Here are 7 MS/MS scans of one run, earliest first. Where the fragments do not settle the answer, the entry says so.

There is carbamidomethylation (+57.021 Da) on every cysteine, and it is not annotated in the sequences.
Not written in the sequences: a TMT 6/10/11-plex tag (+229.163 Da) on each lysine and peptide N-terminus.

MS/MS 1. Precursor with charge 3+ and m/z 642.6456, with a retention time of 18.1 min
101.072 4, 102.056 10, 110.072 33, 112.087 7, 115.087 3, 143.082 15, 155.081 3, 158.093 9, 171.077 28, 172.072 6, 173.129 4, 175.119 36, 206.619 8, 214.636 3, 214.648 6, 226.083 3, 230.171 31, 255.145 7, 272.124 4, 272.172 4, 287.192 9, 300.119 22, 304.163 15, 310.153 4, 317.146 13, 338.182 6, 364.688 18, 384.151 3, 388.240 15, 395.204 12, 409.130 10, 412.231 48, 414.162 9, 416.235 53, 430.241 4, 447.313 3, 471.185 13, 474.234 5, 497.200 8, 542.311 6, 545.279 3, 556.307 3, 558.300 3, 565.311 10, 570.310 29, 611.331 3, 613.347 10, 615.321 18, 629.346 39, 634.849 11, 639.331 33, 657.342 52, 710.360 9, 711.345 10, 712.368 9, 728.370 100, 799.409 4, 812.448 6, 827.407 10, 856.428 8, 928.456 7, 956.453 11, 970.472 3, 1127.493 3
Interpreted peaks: y1 175.119, y2 272.172, b1 287.192, b2 416.235, b4 570.310, b5 657.342, y1-NH3 158.093, y2-NH3 255.145, b5-H2O 639.331, a2 388.240, a4 542.311, a5 629.346, imm(Q) 101.072, imm(E) 102.056, imm(R-NH3) 112.087, whole tag 230.171
Interpretation: GEPGSPGEN[Deamidated]GAPGQMGPR selected as M+1
Estimated probability: 0.45
Competing matches: GEPGSPGENGAPGQMGPR selected as M+2 - 0.20; other - 0.35
The extra dalton could be deamidation or an isotope peak.

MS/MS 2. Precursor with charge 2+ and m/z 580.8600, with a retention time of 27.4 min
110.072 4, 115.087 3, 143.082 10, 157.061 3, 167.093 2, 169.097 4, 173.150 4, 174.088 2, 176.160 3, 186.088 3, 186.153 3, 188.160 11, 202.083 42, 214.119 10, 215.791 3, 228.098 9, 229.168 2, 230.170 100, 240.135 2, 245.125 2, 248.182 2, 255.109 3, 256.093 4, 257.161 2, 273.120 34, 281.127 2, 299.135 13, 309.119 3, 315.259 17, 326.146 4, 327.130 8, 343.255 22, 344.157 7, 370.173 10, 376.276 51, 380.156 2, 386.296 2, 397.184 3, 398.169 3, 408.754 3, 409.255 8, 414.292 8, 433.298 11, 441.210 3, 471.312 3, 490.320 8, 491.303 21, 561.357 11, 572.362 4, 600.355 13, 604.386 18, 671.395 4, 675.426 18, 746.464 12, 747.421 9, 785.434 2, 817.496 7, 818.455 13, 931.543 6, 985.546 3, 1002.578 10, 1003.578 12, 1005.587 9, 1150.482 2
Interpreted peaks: y1 376.276, y3 561.357, y5 747.421, y6 818.455, b1 343.255, b2 414.292, b3 471.312, b4 600.355, b6 785.434, a1 315.259, a2 386.296, a4 572.362, whole tag 230.170
Interpretation: LAGENAK
Estimated probability: 0.60
Competing matches: other - 0.40

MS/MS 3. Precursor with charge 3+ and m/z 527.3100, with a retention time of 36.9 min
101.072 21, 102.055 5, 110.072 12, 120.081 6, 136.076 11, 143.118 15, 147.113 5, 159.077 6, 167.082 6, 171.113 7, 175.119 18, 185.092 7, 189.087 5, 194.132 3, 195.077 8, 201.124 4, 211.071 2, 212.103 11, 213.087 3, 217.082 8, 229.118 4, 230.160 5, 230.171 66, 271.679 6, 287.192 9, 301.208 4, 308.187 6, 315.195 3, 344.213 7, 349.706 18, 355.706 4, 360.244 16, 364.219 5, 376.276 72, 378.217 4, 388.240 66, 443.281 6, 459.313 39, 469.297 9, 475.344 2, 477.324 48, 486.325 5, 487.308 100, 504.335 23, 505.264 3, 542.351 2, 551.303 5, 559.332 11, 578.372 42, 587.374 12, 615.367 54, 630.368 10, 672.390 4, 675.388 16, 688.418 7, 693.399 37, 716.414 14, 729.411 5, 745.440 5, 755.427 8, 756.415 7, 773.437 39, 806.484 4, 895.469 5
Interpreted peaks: y1 376.276, y2 477.324, y3 578.372, y4 693.399, y5 806.484, b1 287.192, b2 388.240, b3 487.308, b4 615.367, b5 716.414, b6 773.437, y2-H2O++ 230.160, y4-H2O 675.388, b3-H2O 469.297, b6-H2O 755.427, b6-NH3 756.415, a2 360.244, a3 459.313, a4 587.374, a5 688.418, a6 745.440, internal-GL-CO 143.118, internal-TG 159.077, internal-GL 171.113, internal-DT-CO 189.087, internal-TV 201.124, internal-DT 217.082, internal-LD 229.118, imm(Q) 101.072, whole tag 230.171
Interpretation: GTVQTGLDTTK selected as M+1
Estimated probability: 0.99
Competing matches: -
Bonds covered: 10 of 10

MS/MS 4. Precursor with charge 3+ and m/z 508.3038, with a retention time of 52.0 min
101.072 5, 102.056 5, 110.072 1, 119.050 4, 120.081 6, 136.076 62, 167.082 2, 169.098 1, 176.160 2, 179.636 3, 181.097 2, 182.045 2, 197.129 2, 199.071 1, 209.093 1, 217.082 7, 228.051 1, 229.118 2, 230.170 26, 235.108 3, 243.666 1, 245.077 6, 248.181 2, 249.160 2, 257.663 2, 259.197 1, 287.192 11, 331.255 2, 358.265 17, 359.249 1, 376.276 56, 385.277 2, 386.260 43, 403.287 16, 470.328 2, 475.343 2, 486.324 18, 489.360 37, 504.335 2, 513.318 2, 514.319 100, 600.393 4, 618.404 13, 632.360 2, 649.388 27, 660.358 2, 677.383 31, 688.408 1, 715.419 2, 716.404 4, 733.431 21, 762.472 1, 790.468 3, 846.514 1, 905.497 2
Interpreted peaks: y1 376.276, y2 489.360, y3 618.404, y4 733.431, y5 846.514, b1 287.192, b2 386.260, b3 514.319, b4 677.383, b5 790.468, b6 905.497, y1-NH3 359.249, y3-H2O 600.393, y4-H2O 715.419, y4-NH3 716.404, b4-NH3 660.358, a1 259.197, a2 358.265, a3 486.324, a4 649.388, a5 762.472, internal-N[Deamidated]E-CO 217.082, internal-LN[Deamidated] 229.118, internal-N[Deamidated]E 245.077, imm(Q) 101.072, imm(E) 102.056, imm(Y) 136.076, whole tag 230.170
Interpretation: GVQYLN[Deamidated]EIK
Estimated probability: 0.99
Competing matches: -
Bonds covered: 8 of 8

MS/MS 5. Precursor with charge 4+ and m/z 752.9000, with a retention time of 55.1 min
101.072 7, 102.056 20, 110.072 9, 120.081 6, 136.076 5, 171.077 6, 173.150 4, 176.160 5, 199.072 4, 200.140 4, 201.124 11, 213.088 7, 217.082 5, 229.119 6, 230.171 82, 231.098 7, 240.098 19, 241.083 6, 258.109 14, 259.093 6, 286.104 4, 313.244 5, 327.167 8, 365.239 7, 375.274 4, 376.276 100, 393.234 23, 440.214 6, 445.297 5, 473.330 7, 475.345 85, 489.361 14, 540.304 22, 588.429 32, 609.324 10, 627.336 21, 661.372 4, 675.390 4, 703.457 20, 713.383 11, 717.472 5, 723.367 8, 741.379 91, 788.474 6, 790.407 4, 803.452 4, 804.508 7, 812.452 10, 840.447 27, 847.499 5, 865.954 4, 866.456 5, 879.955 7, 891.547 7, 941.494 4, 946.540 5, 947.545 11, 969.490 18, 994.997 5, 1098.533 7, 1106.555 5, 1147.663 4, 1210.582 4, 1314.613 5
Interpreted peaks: y1 376.276, y2 475.345, y3 588.429, y4 703.457, y5 804.508, y11++ 847.499, b1 393.234, b2 540.304, b3 627.336, b4 741.379, b5 840.447, b6 969.490, b7 1098.533, b9 1314.613, b11++ 879.955, b13++ 994.997, b17++ 1210.582, b3-H2O 609.324, b4-H2O 723.367, a1 365.239, a4 713.383, a5 812.452, a6 941.494, internal-TD-H2O 199.072, internal-VE-CO 201.124, internal-ET-H2O 213.088, internal-TD 217.082, internal-VE 229.119, internal-ET 231.098, internal-EQ-H2O 240.098, internal-EE-H2O 241.083, internal-EQ 258.109, internal-EE 259.093, internal-SK 445.297, internal-TDSK 661.372, internal-SKTE 675.390, imm(Q) 101.072, imm(E) 102.056, imm(F) 120.081, imm(Y) 136.076, whole tag 230.171
Interpretation: YFSNVEETDSKTEQSTDIVK selected as M+1
Estimated probability: 0.98
Competing matches: -
Bonds covered: 15 of 19

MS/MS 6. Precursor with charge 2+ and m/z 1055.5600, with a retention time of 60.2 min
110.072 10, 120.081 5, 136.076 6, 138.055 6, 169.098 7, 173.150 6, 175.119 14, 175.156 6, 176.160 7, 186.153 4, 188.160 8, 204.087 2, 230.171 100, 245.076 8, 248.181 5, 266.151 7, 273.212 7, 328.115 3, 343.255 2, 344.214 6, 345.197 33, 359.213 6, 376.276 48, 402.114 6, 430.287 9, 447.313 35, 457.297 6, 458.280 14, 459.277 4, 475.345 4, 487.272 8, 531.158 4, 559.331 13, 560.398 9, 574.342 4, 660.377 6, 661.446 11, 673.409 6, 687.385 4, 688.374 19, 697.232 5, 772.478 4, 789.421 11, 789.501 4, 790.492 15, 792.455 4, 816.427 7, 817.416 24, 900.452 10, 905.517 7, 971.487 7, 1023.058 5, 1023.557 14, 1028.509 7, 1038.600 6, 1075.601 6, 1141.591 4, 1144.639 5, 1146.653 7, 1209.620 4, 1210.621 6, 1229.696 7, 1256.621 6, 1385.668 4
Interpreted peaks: y1 376.276, y2 447.313, y3 560.398, y4 661.446, y5 790.492, y6 905.517, y9 1146.653, b1 345.197, b2 458.280, b3 559.331, b4 688.374, b5 817.416, y5-H2O 772.478, y10-CH4SO 1229.696, b6-CH4SO 900.452, b7-CH4SO 971.487, b8-CH4SO 1028.509, b9-CH4SO 1141.591, b10-CH4SO 1256.621, b11-CH4SO 1385.668, a2 430.287, a4 660.377, a5 789.421, precursor-CH4SO++ 1023.557, whole tag 230.171
Interpretation: N[Deamidated]LTEEM[Oxidation]AGLDETIAK
Estimated probability: 0.98
Competing matches: -
Bonds covered: 12 of 14

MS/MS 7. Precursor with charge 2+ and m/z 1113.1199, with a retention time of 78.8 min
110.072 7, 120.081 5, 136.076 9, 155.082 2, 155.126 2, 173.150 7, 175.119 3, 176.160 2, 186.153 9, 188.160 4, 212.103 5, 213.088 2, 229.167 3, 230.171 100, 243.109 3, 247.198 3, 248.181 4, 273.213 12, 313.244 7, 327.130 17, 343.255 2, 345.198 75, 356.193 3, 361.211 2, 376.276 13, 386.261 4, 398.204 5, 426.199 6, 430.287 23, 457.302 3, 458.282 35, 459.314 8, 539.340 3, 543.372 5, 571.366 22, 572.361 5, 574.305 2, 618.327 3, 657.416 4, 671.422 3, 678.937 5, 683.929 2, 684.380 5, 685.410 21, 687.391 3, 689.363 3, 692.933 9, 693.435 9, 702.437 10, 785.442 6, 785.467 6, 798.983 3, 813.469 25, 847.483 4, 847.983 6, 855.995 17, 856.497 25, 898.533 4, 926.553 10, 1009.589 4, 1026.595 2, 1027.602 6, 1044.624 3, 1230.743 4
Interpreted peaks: b1 345.198, b2 458.282, b3 571.366, b4 685.410, b5 813.469, b6 926.553, b7 1027.602, b8++ 692.933, b11++ 855.995, b7-H2O 1009.589, b8-H2O++ 683.929, b11-NH3++ 847.483, a2 430.287, a3 543.372, a4 657.416, internal-PN 212.103, internal-NQ 243.109, internal-PND 327.130, internal-LNQ 356.193, internal-PNDV 426.199, internal-TK 459.314, imm(F) 120.081, imm(Y) 136.076, whole tag 230.171, b8++ isotope 693.435, b11-NH3++ isotope 847.983, b11++ isotope 856.497
Interpretation: DILNQITKPNDVYSF
Estimated probability: 0.99
Competing matches: -
Bonds covered: 9 of 14

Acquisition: Sample from Mus musculus. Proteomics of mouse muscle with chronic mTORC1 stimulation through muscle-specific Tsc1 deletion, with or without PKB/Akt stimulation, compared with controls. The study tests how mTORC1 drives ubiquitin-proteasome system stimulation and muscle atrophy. Recorded for this sample: material: skeletal muscle. Proteins were cut into peptides with trypsin. Acquired on Q Exactive HF.